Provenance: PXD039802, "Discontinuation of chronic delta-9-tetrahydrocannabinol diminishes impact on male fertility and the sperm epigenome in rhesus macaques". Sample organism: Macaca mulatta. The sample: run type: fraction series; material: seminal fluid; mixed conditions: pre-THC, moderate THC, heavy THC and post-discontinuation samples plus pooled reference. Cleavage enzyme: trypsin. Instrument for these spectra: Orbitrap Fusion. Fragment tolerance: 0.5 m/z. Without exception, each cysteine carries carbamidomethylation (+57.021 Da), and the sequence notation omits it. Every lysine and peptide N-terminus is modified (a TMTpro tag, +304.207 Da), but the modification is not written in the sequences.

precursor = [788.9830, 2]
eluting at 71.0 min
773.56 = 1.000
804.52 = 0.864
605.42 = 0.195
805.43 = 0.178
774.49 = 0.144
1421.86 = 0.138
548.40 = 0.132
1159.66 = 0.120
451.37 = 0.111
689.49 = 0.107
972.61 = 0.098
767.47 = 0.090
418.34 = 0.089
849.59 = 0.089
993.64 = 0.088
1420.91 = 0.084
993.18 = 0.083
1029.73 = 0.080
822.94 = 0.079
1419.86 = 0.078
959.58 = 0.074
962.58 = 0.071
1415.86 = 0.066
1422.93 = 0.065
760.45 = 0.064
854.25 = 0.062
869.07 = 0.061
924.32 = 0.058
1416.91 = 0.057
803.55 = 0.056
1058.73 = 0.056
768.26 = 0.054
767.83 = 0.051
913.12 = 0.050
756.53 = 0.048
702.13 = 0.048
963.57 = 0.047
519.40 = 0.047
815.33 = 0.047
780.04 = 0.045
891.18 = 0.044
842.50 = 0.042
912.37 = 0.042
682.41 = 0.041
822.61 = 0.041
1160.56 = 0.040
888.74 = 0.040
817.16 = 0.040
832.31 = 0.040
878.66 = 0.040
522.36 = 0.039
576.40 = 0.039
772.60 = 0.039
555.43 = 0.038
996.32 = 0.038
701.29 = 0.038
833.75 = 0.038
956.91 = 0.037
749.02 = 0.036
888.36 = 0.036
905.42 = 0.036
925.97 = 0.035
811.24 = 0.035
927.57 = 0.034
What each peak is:
- 451.37: y1
- 605.42: y3
- 773.56: y5
- 1058.73: y8
- 1159.66: y9
- 418.34: b1
- 519.40: b2
- 576.40: b3
- 689.49: b4
- 804.52: b5
- 972.61: b7
- 1029.73: b8
- 756.53: y5-NH3
- 548.40: y2 or a3
- 780.04: precursor-H2O++
- 774.49: y5 iso1
- 805.43: b5 iso1
- 1160.56: y9 iso1
Putative peptide: ITGLDPAGPK 99%
PTMs: only the fixed ones
Chemical formula: C59[13C]14H123N13[15N]4O20
Theoretical neutral mass: 1575.9481 Da
Matched intensity: 58%
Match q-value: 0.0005
Protein's organism: Macaca mulatta
Observed mass: 1575.951 Da
Residues whose order the peaks leave open: P6-A7